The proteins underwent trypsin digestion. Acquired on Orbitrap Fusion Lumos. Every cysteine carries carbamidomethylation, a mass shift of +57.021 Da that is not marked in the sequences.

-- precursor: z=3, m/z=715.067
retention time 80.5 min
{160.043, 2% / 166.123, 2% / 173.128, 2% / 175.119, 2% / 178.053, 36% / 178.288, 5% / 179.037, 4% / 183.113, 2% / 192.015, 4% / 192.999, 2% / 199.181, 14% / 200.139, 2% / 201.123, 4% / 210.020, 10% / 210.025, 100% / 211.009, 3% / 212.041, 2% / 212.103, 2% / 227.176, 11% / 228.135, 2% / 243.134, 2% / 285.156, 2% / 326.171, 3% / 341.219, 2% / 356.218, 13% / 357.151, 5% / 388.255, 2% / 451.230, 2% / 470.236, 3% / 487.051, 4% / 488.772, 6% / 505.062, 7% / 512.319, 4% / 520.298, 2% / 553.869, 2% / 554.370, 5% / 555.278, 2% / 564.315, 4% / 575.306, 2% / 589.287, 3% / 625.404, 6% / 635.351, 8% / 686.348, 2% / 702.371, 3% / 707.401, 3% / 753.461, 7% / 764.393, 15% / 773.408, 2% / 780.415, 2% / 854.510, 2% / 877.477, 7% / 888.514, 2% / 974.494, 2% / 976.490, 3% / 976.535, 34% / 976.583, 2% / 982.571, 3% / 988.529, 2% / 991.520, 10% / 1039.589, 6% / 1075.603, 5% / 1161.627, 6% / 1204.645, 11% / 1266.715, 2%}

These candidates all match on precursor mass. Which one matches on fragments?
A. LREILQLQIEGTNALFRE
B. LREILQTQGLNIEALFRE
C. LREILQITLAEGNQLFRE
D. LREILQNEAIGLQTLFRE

Final answer: B, LREILQTQGLNIEALFRE.

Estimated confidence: 99%
Fragment ions:
451.23  y3
512.32  b4
520.30  b9²⁺
564.32  y4
625.40  b5
635.35  y5
753.46  b6
764.39  y6
854.51  b7
877.48  y7
974.49  y8-NH3
982.57  b8
991.52  y8
1039.59  b9
1161.63  y10
1266.72  b11